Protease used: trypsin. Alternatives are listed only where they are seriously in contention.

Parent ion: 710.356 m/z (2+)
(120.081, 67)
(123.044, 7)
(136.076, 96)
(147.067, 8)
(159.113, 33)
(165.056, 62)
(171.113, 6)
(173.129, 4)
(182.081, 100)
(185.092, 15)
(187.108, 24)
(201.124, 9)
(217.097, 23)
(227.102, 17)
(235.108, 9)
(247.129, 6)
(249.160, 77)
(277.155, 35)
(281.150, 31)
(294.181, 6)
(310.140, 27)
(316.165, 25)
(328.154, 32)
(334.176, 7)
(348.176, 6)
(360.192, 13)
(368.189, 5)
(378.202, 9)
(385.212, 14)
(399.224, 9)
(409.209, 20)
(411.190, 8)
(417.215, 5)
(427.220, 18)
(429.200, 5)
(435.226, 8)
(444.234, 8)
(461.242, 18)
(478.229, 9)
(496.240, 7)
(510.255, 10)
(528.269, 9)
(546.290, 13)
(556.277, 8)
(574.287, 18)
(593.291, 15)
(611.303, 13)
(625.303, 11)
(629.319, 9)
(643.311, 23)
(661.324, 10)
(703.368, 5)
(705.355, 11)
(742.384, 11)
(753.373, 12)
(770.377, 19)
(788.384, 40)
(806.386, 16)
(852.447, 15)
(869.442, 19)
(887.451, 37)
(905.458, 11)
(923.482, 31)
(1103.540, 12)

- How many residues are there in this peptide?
  Peptide length = 12 residues.

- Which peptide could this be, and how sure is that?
  LYTTPETVFSVY
Confidence: very strong
Next best: none found

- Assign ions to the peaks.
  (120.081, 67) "imm(F)"
(123.044, 7) "?"
(136.076, 96) "imm(Y)"
(147.067, 8) "?"
(159.113, 33) "int SV-CO"
(165.056, 62) "?"
(171.113, 6) "?"
(173.129, 4) "int TV-CO"
(182.081, 100) "y1"
(185.092, 15) "?"
(187.108, 24) "int SV"
(201.124, 9) "int TV"
(217.097, 23) "int FS-H2O"
(227.102, 17) "int PE"
(235.108, 9) "int FS"
(247.129, 6) "?"
(249.160, 77) "a2"
(277.155, 35) "b2"
(281.150, 31) "y2"
(294.181, 6) "?"
(310.140, 27) "?"
(316.165, 25) "int VFS-H2O"
(328.154, 32) "?"
(334.176, 7) "int VFS"
(348.176, 6) "?"
(360.192, 13) "b3-H2O"
(368.189, 5) "?"
(378.202, 9) "b3"
(385.212, 14) "?"
(399.224, 9) "?"
(409.209, 20) "?"
(411.190, 8) "?"
(417.215, 5) "?"
(427.220, 18) "int PETV"
(429.200, 5) "int TTPE"
(435.226, 8) "int TVFS"
(444.234, 8) "?"
(461.242, 18) "b4-H2O"
(478.229, 9) "?"
(496.240, 7) "?"
(510.255, 10) "?"
(528.269, 9) "?"
(546.290, 13) "?"
(556.277, 8) "?"
(574.287, 18) "int PETVF"
(593.291, 15) "?"
(611.303, 13) "?"
(625.303, 11) "?"
(629.319, 9) "?"
(643.311, 23) "?"
(661.324, 10) "int PETVFS"
(703.368, 5) "?"
(705.355, 11) "b6"
(742.384, 11) "?"
(753.373, 12) "?"
(770.377, 19) "?"
(788.384, 40) "b7-H2O"
(806.386, 16) "b7"
(852.447, 15) "?"
(869.442, 19) "?"
(887.451, 37) "b8-H2O"
(905.458, 11) "b8"
(923.482, 31) "?"
(1103.540, 12) "?"